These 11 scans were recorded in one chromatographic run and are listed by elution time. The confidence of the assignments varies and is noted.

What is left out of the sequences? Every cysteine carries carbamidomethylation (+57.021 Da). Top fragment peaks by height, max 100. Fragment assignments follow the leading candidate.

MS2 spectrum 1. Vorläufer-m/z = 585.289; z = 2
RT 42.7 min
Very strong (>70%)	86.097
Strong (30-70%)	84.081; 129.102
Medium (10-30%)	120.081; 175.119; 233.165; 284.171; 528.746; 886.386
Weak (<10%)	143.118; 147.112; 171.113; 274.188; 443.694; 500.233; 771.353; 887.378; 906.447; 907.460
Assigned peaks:
  84.081 Imm-K-NH3
  86.097 Imm-L/I
  129.102 y1-H2O
  143.118 a2
  147.112 y1
  171.113 b2
  284.171 y2
  443.694 y7²⁺
  500.233 y8²⁺
  528.746 y9²⁺
  771.353 y6
  886.386 y7
Hits: {"LGIDCQAQHK": "very high, 99%"}
Monoisotopic mass: 1168.5659 Da; Organism: Pseudomonas putida

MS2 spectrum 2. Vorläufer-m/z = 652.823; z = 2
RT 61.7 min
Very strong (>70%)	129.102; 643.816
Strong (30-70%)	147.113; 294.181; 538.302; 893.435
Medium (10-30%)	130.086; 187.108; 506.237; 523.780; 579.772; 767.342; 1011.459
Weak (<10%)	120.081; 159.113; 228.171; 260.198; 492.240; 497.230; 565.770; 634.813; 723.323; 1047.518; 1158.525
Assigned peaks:
  120.081 Imm-F
  129.102 y1-H2O
  130.086 y1-NH3
  147.113 y1
  294.181 y2
  497.230 b9-H2O²⁺
  506.237 b9²⁺
  523.780 y9²⁺
  538.302 y4
  579.772 b10²⁺
  643.816 parent-H2O²⁺
  767.342 b7
  1011.459 b9
  1158.525 b10
Hits: {"EEGGRHTPFFK": "high, 90%"}
Monoisotopic mass: 1303.6309 Da

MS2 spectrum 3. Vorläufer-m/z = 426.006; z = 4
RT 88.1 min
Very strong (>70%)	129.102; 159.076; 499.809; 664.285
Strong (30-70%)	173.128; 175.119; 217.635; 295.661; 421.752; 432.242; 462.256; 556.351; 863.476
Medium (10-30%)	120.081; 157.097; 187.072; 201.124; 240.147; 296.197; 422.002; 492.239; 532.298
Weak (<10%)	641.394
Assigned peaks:
  175.119 y1
  295.661 b5²⁺
  421.752 parent-NH3⁴⁺
  422.002 parent-NH3⁴⁺+i
  462.256 b4
  499.809 y9²⁺
  556.351 y10²⁺
Hits: {"ARPHQLGVALEVVRR": "high, 90%"}
Monoisotopic mass: 1699.9958 Da; Organism: Pseudomonas putida

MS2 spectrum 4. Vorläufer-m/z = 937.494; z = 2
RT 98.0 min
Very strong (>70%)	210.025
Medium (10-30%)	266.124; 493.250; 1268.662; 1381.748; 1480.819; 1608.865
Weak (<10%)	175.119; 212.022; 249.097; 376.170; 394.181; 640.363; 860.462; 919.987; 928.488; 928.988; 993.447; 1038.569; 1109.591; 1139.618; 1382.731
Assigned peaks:
  175.119 y1
  249.097 b2-NH3
  266.124 b2
  376.170 b3-H2O
  394.181 b3
  493.250 b4
  860.462 y16-NH3²⁺
  928.488 parent-H2O²⁺
  928.988 parent-NH3²⁺
  1038.569 y10
  1139.618 y11
  1268.662 y12
  1381.748 y13
  1480.819 y14
  1608.865 y15
Hits: {"HQQVIETGGLHVIASER": "high, 90%"}
Monoisotopic mass: 1872.9806 Da; Organism: Pseudomonas putida

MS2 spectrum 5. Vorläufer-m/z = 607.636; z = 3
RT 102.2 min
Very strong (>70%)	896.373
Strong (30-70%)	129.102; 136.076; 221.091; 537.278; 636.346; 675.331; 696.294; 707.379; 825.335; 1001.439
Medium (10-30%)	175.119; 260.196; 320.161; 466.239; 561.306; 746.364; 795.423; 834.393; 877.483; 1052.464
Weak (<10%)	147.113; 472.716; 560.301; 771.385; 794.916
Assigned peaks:
  136.076 Imm-Y
  175.119 y1
  466.239 y4
  472.716 b10²⁺
  537.278 y5
  560.301 y12²⁺
  636.346 y6
  707.379 y7
  877.483 y9
  1001.439 b11
Hits: {"HFVSSSGGNAGLAVAYAGR": "high, 90%"}
Monoisotopic mass: 1819.8965 Da; Organism: Pseudomonas putida
Apparently also in the isolation window: YGVAEFDDSGR, 2+, precursor 608.27. Ions: b2 221.091, b3 320.161, y6 696.294, y7 825.335, y8 896.373, y10 1052.464

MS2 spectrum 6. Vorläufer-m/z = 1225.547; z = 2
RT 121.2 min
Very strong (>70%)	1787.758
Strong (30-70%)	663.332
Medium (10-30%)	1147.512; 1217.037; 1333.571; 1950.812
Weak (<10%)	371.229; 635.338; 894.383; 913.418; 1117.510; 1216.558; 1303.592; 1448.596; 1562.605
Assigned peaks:
  371.229 b3
  635.338 a5
  663.332 b5
  894.383 b15²⁺
  913.418 y8
  1117.510 b9
  1147.512 y10
  1217.037 parent-NH3²⁺
  1333.571 y12
  1448.596 y13
  1787.758 b15
  1950.812 y17
Hits: {"KLEEYPQNDADAYSYSGALCR": "high, 90%"}
Monoisotopic mass: 2449.0856 Da; Organism: Pseudomonas putida

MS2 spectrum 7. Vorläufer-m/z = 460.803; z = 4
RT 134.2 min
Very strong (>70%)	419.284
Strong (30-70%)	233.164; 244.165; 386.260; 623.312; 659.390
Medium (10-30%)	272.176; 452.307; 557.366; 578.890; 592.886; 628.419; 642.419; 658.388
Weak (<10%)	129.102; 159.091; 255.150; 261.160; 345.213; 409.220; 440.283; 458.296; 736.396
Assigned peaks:
  129.102 y1-H2O
  244.165 y2
  345.213 y3
  440.283 y4-H2O
  458.296 y4
  557.366 y5
  592.886 b10²⁺
  642.419 b11²⁺
Hits: {"[-17.0265]-QVIRPLRKPLVVLTPK": "high, 90%"}
Monoisotopic mass: 1839.1822 Da; Organism: Pseudomonas putida

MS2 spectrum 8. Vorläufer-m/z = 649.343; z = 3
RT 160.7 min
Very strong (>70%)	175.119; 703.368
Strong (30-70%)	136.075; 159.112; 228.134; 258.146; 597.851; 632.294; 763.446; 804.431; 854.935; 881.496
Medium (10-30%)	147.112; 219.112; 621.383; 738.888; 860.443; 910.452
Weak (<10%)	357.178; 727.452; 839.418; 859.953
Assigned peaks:
  147.112 y1
  228.134 b3
  258.146 y2-H2O
  357.178 b4
  703.368 y6
  738.888 y13²⁺
  804.431 y7
  859.953 y15²⁺
Hits: {"AGVELAHDVLHTGLAWEK": "high, 90%"}
Monoisotopic mass: 1945.0058 Da; Organism: Pseudomonas putida

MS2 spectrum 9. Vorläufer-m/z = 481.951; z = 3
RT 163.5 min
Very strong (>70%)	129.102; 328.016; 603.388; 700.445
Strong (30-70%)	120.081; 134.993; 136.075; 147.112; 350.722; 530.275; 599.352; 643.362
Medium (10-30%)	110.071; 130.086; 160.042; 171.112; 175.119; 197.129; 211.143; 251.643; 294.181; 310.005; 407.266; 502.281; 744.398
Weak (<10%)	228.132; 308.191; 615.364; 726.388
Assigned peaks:
  120.081 Imm-F
  129.102 y1-H2O
  130.086 y1-NH3
  147.112 y1
  197.129 y3²⁺
  211.143 PI internal
  294.181 y2
  350.722 y6²⁺
  407.266 PPIV internal
  502.281 a4
  530.275 b4
  603.388 y5
  615.364 a5
  643.362 b5
  700.445 y6
  726.388 b6-H2O
  744.398 b6
Hits: {"MREILTPPIVFK": "very high, 99%"}
Monoisotopic mass: 1442.8319 Da; Organism: Pseudomonas putida

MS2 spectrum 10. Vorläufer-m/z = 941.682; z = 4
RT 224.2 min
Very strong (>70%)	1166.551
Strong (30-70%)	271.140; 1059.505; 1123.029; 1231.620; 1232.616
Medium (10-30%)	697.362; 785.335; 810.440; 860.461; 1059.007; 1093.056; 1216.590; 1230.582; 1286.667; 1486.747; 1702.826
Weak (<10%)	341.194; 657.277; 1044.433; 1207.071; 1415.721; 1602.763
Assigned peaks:
  271.140 b3
  341.194 y3
  657.277 b7
  697.362 y6
  785.335 b8
  810.440 y7
  1286.667 y11
  1415.721 y12
  1486.747 y13
Hits: {"AQAAADEQM[+15.9949]QGETVSGAGDEISDAEFESLLDQLHGK": "moderate, 80%", "AEAAAAEQM[+15.9949]QAEGVSGEGDEITDAEFESLLDQLHGK isolated at M+1": "very low, 10%"}

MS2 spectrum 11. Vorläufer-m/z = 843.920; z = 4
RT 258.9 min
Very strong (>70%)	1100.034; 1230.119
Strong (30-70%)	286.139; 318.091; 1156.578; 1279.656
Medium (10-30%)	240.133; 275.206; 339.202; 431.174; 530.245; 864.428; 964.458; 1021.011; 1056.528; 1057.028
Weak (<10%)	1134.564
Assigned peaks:
  275.206 y2
  286.139 b3
  864.428 y8
  964.458 y18²⁺
  1021.011 y19²⁺
  1056.528 y20²⁺
  1057.028 y20²⁺+i
  1100.034 y21²⁺
  1134.564 y11
  1156.578 y22²⁺
  1230.119 y23²⁺
  1279.656 y24²⁺
Hits: {"EGVVSDDIVFLSAIEEADHVIAQASAAMNDKK": "high, 90%"}
Monoisotopic mass: 3371.6555 Da; Organism: Pseudomonas putida

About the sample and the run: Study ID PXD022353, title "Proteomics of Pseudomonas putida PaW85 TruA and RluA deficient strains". Biological source: Pseudomonas putida KT2440. Experimental condition: strain: PaW85 (KT2440 isogenic); material: whole cells; genotype: rluA deletion; medium: M9 glucose + casamino acids; time: mid-log phase. The protease used was trypsin. The measurements were made on LTQ Orbitrap XL.